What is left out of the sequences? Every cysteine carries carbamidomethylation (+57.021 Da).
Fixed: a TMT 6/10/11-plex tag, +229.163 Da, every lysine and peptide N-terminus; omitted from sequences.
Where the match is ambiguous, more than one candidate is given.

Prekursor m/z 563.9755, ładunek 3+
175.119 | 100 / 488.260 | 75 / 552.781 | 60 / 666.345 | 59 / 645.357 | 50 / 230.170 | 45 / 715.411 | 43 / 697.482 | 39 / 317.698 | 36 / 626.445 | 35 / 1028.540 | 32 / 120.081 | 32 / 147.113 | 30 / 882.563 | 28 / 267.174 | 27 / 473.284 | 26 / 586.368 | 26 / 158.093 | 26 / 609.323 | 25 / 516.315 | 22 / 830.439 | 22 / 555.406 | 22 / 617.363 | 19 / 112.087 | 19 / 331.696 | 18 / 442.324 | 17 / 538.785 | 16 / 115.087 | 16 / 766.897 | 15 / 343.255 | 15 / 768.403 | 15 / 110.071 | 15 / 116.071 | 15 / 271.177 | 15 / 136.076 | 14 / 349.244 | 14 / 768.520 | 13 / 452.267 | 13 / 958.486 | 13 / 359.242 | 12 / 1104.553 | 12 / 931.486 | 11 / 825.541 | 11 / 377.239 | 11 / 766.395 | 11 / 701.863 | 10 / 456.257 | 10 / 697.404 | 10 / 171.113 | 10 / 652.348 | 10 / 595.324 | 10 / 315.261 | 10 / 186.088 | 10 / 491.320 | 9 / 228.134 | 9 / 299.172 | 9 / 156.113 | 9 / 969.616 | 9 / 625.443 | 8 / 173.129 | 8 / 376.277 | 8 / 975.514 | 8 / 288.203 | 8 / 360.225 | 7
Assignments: 175.12 -> y1 +R, 288.20 -> y2 +L, 359.24 -> y3 +A, 473.28 -> y4 +N, 586.37 -> y5 +I, 715.41 -> y6 +E, 830.44 -> y7 +N(deam), 931.49 -> y8 +T, 1028.54 -> y9 +P, 377.24 -> b1 +F, 267.17 -> b2++ +R, 331.70 -> b3++ +E, 975.51 -> b6 +PTN(deam), 488.26 -> b6++, 1104.55 -> b7 +E, 552.78 -> b7++, 609.32 -> b8++ +I, 666.35 -> b9++ +N, 701.86 -> b10++ +A, 158.09 -> y1-NH3, 271.18 -> y2-NH3, 456.26 -> y4-NH3, 697.40 -> y6-H2O, 516.32 -> b2-NH3, 645.36 -> b3-NH3, 958.49 -> b6-NH3, 349.24 -> a1, 186.09 -> int(NA), 228.13 -> int(IN), 299.17 -> int(INA), 112.09 -> immonium R-NH3, 120.08 -> immonium F, 230.17 -> cleaved tag
Peptide candidates: {"FREPTN(deam)EINALR": "high"}
Modified residues: deamidation on N6 | Molecular formula: C71[13C]4H121N20[15N]O23 | Explained intensity: 64% | Bond coverage: 11 of 11 | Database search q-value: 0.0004 | From protein: Cytochrome c oxidase subunit 4 (COX4, Q9VIQ8) | Protein positions: 65-76 | Taxon: Drosophila melanogaster

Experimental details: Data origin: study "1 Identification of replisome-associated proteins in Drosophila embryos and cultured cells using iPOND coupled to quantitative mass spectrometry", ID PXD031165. Material from Drosophila melanogaster was analysed. Protein digestion was performed with trypsin. Fragment ions were generated by HCD.